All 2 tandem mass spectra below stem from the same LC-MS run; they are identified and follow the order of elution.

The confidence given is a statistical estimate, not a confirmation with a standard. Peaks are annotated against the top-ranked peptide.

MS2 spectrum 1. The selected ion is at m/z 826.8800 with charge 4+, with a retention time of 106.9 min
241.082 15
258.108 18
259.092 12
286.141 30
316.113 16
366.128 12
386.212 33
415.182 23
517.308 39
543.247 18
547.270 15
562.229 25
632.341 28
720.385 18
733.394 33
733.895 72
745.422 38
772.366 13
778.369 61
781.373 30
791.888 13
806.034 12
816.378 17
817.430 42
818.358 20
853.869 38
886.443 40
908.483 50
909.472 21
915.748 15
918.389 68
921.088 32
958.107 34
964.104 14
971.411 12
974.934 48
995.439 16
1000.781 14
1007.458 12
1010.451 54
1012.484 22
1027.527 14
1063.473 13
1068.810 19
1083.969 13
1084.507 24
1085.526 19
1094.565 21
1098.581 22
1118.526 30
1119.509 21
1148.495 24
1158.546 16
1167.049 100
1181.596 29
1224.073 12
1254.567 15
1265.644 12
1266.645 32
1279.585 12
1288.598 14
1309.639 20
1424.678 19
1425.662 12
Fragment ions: {"517.308": "y4", "632.341": "y5 +D", "745.422": "y6 +L", "908.483": "y7 +Y", "1094.565": "y8 +W", "1181.596": "y9 +S", "1309.639": "y10 +Q", "1424.678": "y11 +D", "781.373": "y12^2 +H", "886.443": "y14^2 +PI", "1012.484": "y16^2 +HD", "1118.526": "y18^2 +PD", "1167.049": "y19^2 +P", "778.369": "y19^3", "1224.073": "y20^2 +N", "816.378": "y20^3", "1288.598": "y21^2 +E", "921.088": "y23^3 +GQ", "1068.810": "y27^3", "286.141": "b3 +VGE", "415.182": "b4 +E", "543.247": "b5 +Q", "971.411": "b9", "772.366": "y12-18^2", "1158.546": "y19-17^2", "1279.585": "y21-18^2", "1148.495": "b11-17", "241.082": "internal EE-18", "258.108": "internal EQ", "259.092": "internal EE", "316.113": "internal GEE", "562.229": "internal PPDHD"}
Candidate: VGEEQGQENPPDHDPIHDQSWYLDQTLR via the M+1 peak (probable, 90%)
Elemental formula: C142H207N41O51 | Explained intensity: 52% | Protein match: Lysine-specific demethylase 3B (KDM3B, Q7LBC6) | Protein positions: 1632-1659

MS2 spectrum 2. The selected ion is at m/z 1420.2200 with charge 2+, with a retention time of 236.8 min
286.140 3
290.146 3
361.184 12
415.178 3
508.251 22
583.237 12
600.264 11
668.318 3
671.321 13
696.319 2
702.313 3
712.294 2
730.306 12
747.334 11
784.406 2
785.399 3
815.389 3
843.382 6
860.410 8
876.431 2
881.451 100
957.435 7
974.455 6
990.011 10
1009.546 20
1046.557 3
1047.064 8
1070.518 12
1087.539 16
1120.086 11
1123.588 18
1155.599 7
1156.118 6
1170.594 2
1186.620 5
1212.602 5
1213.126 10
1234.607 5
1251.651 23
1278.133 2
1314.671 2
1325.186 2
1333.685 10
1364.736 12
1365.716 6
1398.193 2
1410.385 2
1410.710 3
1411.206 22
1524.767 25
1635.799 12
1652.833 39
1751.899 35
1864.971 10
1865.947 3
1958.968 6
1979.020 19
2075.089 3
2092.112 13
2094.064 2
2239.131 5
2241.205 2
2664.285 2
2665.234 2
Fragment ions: {"290.146": "y2 +DR", "361.184": "y3 +A", "508.251": "y4 +F", "671.321": "y5 +Y", "784.406": "y6 +L", "881.451": "y7 +P", "1009.546": "y8 +K", "1123.588": "y9 +N", "1251.651": "y10 +Q", "1364.736": "y11 +I", "1524.767": "y12 +C[+57.0215]", "1652.833": "y13 +Q", "1751.899": "y14 +V", "1864.971": "y15 +L", "1979.020": "y16 +N", "990.011": "y16^2", "2092.112": "y17 +L", "1046.557": "y17^2", "2239.131": "y18 +F", "1120.086": "y18^2", "1155.599": "y19^2 +A", "1333.685": "y22^2 +LEN", "286.140": "b3 +GDL", "415.178": "b4 +E", "600.264": "b6 +NA", "747.334": "b7 +F", "860.410": "b8 +L", "974.455": "b9 +N", "1087.539": "b10 +L", "1186.620": "b11 +V", "1314.671": "b12 +Q", "2664.285": "b23", "1234.607": "y10-17", "1635.799": "y13-17", "2075.089": "y17-17", "1325.186": "y22-17^2", "583.237": "b6-17", "730.306": "b7-17", "843.382": "b8-17", "957.435": "b9-17", "1070.518": "b10-17", "1410.710": "prec-18^2", "1411.206": "prec-17^2", "1047.064": "y17^2+i"}
Candidate: GDLENAFLNLVQC[+57.0215]IQNKPLYFADR via the M+1 peak (probable, 90%)
Elemental formula: C127H196N34O38S | Explained intensity: 89% | Protein match: Annexin A2 (ANXA2, P07355) | Protein positions: 250-273

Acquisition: Sampled organism(s): Homo sapiens. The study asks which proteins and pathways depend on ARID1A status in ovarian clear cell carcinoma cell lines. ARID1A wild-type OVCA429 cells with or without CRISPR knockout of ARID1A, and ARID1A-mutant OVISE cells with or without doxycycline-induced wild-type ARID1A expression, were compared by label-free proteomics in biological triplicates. The sample: material: cultured cells; medium: RPMI 1640 with 10% fetal calf serum. The protein sample was treated with trypsin for digestion. Fragment ions were generated by HCD.